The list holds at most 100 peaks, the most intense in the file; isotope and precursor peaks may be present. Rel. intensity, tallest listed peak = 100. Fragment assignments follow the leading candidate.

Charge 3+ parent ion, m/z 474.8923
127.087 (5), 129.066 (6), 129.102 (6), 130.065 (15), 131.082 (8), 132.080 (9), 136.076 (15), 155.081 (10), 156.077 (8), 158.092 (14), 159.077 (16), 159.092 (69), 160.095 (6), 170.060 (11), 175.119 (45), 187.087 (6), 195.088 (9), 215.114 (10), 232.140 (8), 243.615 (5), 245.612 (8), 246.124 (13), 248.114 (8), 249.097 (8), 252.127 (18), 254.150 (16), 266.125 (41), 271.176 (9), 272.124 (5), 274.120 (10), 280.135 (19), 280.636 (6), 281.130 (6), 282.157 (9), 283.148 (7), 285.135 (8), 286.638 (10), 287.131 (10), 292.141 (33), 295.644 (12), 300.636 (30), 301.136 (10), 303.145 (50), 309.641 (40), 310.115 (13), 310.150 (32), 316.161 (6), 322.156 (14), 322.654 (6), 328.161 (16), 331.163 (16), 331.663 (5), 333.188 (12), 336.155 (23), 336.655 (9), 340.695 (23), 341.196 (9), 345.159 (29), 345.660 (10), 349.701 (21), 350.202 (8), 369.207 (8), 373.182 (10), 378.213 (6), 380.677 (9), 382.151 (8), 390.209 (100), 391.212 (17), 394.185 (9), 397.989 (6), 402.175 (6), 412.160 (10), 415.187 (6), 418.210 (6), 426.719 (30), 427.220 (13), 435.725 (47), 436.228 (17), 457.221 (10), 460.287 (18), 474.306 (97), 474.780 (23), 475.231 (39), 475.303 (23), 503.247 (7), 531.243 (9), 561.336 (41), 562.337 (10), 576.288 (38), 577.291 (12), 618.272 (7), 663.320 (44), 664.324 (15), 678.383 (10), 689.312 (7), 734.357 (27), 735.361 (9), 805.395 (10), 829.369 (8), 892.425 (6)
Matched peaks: b2 at 129.07 | SA-28 internal at 131.08 | y1-17 at 158.09 | SA internal at 159.08 | imm. W at 159.09 | imm. W M+1 at 160.10 | y1 at 175.12 | GH internal at 195.09 | y2-17 at 215.11 | y2 at 232.14 | SW-28 internal at 246.12 | b3-18 at 248.11 | b3 at 266.13 | SW internal at 274.12 | y5-17^2+ at 280.14 | y5-17^2+ M+1 at 280.64 | b6-18^2+ at 300.64 | b6-18^2+ M+1 at 301.14 | b6^2+ at 309.64 | y3-17 at 316.16 | y3 at 333.19 | b7-18^2+ at 336.16 | b7-18^2+ M+1 at 336.66 | b7^2+ at 345.16 | b7^2+ M+1 at 345.66 | y4-17 at 373.18 | b8^2+ at 380.68 | y4 at 390.21 | y4 M+1 at 391.21 | b4 at 394.19 | ASWG internal at 402.18 | b9-18^2+ at 415.19 | a5 at 503.25 | b5 at 531.24 | y5 at 576.29 | y5 M+1 at 577.29 | b6 at 618.27 | y6 at 663.32 | y6 M+1 at 664.32 | b7 at 689.31 | y7 at 734.36 | y7 M+1 at 735.36 | y8 at 805.40 | b9-18 at 829.37 | y9 at 892.43
Match: AGHQHSAASWGTGR, 99%
Molecular formula: C59H87N23O19 | Error: +0.1 ppm | Share of listed intensity explained: 48% | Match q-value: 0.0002 | Taxon: Salpingoeca rosetta | Residues the ladder does not order: A1-G2

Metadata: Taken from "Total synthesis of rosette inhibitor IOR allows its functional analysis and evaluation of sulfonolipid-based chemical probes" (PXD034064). Digest: trypsin.